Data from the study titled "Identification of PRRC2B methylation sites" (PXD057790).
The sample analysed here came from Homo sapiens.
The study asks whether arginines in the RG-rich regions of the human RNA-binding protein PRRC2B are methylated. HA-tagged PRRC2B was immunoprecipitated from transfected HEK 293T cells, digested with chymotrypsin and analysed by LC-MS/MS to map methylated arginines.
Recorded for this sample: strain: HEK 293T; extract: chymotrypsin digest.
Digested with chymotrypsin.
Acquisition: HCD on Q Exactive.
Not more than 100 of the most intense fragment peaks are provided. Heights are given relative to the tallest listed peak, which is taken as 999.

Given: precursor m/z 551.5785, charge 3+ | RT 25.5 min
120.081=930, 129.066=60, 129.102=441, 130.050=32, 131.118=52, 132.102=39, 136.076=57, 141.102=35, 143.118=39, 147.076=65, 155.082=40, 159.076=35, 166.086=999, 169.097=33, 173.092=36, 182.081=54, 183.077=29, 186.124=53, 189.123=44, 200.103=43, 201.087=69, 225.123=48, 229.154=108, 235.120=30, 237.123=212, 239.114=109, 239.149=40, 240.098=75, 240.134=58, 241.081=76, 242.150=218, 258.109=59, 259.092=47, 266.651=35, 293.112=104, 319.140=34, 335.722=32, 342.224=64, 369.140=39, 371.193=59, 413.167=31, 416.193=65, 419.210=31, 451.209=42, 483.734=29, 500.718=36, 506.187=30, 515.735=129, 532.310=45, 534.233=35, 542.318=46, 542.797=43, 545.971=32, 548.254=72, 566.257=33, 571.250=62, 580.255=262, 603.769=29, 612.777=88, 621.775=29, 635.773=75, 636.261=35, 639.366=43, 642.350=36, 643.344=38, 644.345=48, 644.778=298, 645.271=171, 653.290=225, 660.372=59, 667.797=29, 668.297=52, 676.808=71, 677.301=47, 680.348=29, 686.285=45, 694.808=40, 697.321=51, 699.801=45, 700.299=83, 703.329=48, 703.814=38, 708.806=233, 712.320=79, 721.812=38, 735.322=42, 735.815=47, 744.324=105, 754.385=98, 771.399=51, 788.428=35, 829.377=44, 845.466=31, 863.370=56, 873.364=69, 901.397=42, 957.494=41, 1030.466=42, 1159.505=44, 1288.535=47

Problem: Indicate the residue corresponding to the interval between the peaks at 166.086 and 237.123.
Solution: The residue matching the gap of 71.037 is alanine (A), residue mass 71.037.

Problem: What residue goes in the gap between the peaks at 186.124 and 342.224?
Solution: The gap equals 156.100 and corresponds to arginine (R), which has a residue mass of 156.101.

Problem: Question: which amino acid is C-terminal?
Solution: Phenylalanine [F].

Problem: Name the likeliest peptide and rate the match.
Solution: GKRPAEDM(ox)EEEQAF
Confidence: high, 99%

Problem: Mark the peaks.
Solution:
imm. F	120.081
y(1)	166.086
b(2)-17	169.097
int(AE-28)	173.092
int(AE-18)	183.077
b(2)	186.124
int(QA)	200.103
int(AE)	201.087
y(2)	237.123
int(EQ-18)	240.098
int(EE-18)	241.081
int(EQ)	258.109
int(EE)	259.092
b(3)	342.224
int(PAED)	413.167
b(8)(2+)	451.209
b(9)(2+)	515.735
b(10)-18(2+)	571.250
b(10)(2+)	580.255
b(11)-18(2+)	635.773
b(11)-17(2+)	636.261
b(11)(2+)	644.778
b(12)-18(2+)	699.801
b(12)-17(2+)	700.299
b(12)(2+)	708.806
b(13)-18(2+)	735.322
b(13)-17(2+)	735.815
b(13)(2+)	744.324
b(7)	754.385
b(9)	1030.466
b(10)	1159.505
b(11)	1288.535

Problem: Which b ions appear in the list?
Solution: b2, b3, b7, b8, b9, b10, b11, b12 and b13.

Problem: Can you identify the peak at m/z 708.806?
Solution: Assignment for m/z 708.806: b(12)(2+), i.e. the first 12 residues (GKRPAEDMEEEQ), charge 2+.